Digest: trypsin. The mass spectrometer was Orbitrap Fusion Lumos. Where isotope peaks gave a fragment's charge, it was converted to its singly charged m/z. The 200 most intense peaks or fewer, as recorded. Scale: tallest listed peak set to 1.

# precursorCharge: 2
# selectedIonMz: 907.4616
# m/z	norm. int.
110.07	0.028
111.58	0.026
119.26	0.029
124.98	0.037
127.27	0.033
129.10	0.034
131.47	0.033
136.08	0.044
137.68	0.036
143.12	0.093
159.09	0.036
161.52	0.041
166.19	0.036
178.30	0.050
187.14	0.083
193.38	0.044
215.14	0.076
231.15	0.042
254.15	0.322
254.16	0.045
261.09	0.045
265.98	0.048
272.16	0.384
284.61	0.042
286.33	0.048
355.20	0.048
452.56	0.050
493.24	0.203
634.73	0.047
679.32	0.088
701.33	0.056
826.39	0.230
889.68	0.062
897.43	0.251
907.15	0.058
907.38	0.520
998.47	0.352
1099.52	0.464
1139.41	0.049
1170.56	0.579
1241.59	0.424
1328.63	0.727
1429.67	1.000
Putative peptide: GITITSAATTAFWSGMAK
Chance of being right: 0.99
Alternative assignments: n/a
Formula: C81H128N20O25S
Error: +0.3 ppm
Share of listed intensity explained: 77%
Bonds covered: 11 of 17
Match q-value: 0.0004
Neutral mass: 1812.909 Da
Ions assigned: y5 493.24; y6 679.32; y7 826.39; y8 897.43; y9 998.47; y10 1099.52; y11 1170.56; y12 1241.59; y13 1328.63; y14 1429.67; b3 272.16; y1-H2O 129.10; b3-H2O 254.15; a2 143.12; int(IT-CO) 187.14; int(IT) 215.14; imm(W) 159.09